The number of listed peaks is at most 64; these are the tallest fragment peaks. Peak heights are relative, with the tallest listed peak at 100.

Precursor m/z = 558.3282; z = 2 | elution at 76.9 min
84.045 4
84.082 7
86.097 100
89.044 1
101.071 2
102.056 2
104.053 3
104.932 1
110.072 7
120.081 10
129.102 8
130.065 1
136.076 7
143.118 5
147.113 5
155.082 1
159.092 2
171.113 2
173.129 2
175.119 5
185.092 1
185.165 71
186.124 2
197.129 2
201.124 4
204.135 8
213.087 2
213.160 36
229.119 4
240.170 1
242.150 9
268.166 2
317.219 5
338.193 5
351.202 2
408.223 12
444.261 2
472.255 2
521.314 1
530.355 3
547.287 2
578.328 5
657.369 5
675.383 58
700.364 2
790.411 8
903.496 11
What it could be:
1. IVIDPGIGFGK, probability 99%
Mass error: +2.9 ppm
Share of listed intensity explained: 84%
Cleavages seen: 9 of 10
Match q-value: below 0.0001
Source protein: Dihydropteroate synthase (Pden_0544, A1AZG2)
Location: 227-237
Species: Paracoccus denitrificans
Observed mass: 1114.642 Da
Stretches of unproven order: I1-V2
Peak assignments: 84.08 [imm. K-NH3] | 86.10 [imm. L/I] | 120.08 [imm. F] | 129.10 [y1-H2O] | 143.12 [internal-GI-CO] | 147.11 [y1] | 155.08 [internal-PG] | 171.11 [internal-GI] | 185.09 [internal-DP-CO] | 185.17 [a2] | 186.12 [y2-H2O] | 201.12 [internal-ID-CO] | 204.14 [y2] | 213.09 [internal-DP] | 213.16 [b2] | 229.12 [internal-ID] | 268.17 [internal-PGI] | 338.19 [y7²⁺] | 351.20 [y3] | 408.22 [y4] | 472.26 [internal-PGIGF] | 521.31 [y5] | 578.33 [y6] | 675.38 [y7] | 790.41 [y8] | 903.50 [y9]

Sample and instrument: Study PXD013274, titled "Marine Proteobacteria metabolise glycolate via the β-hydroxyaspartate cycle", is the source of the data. Sample species: Paracoccus denitrificans PD1222. Experimental condition: strain: PD1222; material: cells; time: mid-exponential phase; extract: SDS lysate, tryptic peptides (SP3). Proteolytic enzyme: trypsin. MS used: Q Exactive.